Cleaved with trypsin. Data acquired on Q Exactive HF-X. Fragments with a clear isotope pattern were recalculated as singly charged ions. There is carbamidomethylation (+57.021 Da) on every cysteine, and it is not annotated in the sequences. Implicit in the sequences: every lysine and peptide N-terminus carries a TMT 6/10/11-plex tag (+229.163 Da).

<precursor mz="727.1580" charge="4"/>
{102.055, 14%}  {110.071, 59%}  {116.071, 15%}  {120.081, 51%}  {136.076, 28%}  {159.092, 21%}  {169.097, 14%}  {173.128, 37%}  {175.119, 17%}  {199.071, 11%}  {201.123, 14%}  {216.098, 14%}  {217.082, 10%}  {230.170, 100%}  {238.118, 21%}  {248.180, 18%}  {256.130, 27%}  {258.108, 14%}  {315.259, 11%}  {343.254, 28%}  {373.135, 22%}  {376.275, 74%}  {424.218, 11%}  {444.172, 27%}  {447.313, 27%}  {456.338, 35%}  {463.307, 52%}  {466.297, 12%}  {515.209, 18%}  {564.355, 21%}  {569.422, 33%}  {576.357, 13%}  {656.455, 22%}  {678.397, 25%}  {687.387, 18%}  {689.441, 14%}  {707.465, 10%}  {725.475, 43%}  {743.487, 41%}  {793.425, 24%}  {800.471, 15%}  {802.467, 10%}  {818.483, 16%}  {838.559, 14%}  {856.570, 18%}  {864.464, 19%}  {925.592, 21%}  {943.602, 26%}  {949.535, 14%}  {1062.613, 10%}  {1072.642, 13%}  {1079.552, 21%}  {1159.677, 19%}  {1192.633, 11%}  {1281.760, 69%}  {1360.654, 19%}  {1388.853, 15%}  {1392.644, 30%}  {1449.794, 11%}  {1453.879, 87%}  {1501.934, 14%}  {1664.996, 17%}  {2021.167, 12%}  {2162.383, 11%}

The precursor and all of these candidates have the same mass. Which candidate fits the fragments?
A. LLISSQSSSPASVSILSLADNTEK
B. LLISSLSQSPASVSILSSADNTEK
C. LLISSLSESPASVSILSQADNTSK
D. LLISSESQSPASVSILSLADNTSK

C. Counting the matched b and y ions gives 6 for A, 8 for B, 17 for C and 11 for D.

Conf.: 99%
Matched peaks: 102.055 [imm E], 230.170 [cleaved tag], 238.118 [internal-SPA-18], 256.130 [internal-SPA], 315.259 [a1], 343.254 [b1], 376.275 [y1], 424.218 [y6-17^2], 456.338 [b2], 463.307 [y2], 564.355 [y3], 569.422 [b3], 656.455 [b4], 678.397 [y4], 725.475 [b5-18], 743.487 [b5], 793.425 [y5], 838.559 [b6-18], 856.570 [b6], 864.464 [y6], 925.592 [b7-18], 943.602 [b7], 1072.642 [b8], 1079.552 [y8], 1159.677 [b9], 1192.633 [y9]